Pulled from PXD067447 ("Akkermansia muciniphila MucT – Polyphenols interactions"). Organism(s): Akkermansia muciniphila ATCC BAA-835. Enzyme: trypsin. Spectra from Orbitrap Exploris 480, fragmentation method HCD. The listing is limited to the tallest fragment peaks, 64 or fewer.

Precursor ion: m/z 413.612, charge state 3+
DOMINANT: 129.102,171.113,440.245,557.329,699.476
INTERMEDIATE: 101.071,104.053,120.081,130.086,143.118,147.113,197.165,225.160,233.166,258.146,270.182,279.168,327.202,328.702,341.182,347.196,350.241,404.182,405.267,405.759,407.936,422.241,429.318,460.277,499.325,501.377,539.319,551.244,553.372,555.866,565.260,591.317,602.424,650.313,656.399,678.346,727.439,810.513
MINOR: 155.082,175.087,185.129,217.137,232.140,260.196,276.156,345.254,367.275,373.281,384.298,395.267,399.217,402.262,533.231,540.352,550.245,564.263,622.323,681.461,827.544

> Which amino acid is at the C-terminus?
Lysine [K].

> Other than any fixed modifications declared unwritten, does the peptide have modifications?
Negative.

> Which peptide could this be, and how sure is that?
KLGIQPTKLLK
Estimated confidence: very strong, 99%

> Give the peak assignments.
y1-H2O 129.102 | y6 699.476 | immonium Q 101.071 | y1 147.113 | y7-NH3++ 405.759 | y1-NH3 130.086 | y7-NH3 810.513 | y10++ 555.866 | p-NH3+++ 407.936 | internal PTKLL 553.372 | y9++ 499.325 | b2-NH3 225.160 | y5 602.424 | y6++ 350.241 | y7-H2O++ 405.267 | internal PTK 327.202 | y4 501.377 | y6-H2O 681.461 | b4-NH3 395.267 | y3 373.281 | b5 540.352 | y2 260.196
Apparently also in the isolation window: KSDYGVMLAEK/3 at m/z 414.21, with y2 276.156 | y4 460.277 | b5 551.244 | y5 591.317 | b6 650.313